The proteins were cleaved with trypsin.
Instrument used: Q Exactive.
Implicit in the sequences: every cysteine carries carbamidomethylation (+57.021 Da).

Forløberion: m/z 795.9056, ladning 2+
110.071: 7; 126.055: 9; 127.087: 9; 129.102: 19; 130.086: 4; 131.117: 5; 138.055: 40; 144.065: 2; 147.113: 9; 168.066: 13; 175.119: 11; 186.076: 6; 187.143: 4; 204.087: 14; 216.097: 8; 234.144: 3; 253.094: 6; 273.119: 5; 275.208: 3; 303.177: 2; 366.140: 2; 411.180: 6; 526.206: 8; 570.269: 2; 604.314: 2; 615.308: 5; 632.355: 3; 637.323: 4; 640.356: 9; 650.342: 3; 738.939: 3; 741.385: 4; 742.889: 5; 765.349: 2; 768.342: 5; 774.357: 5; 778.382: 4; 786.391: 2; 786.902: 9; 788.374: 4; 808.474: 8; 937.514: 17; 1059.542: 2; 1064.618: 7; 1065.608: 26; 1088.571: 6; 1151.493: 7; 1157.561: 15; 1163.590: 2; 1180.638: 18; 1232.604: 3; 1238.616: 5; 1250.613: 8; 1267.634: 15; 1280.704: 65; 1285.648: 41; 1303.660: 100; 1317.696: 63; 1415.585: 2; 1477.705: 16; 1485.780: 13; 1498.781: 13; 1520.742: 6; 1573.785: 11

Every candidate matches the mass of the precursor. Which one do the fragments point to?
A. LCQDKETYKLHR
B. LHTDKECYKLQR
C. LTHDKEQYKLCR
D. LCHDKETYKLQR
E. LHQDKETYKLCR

Answer: D
Per candidate, the matched b and y ions number 4 for A, 3 for B, 2 for C, 10 for D and 2 for E.

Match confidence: very strong
Fragment matches: 110.07 Imm-H, 175.12 y1, 303.18 y2, 411.18 b3, 526.21 b4, 650.34 y10-18^2+, 765.35 b6-18, 786.90 precursor-18^2+, 808.47 y6, 937.51 y7, 1065.61 y8, 1157.56 b9-18, 1163.59 y9-17, 1180.64 y9, 1317.70 y10, 1477.71 y11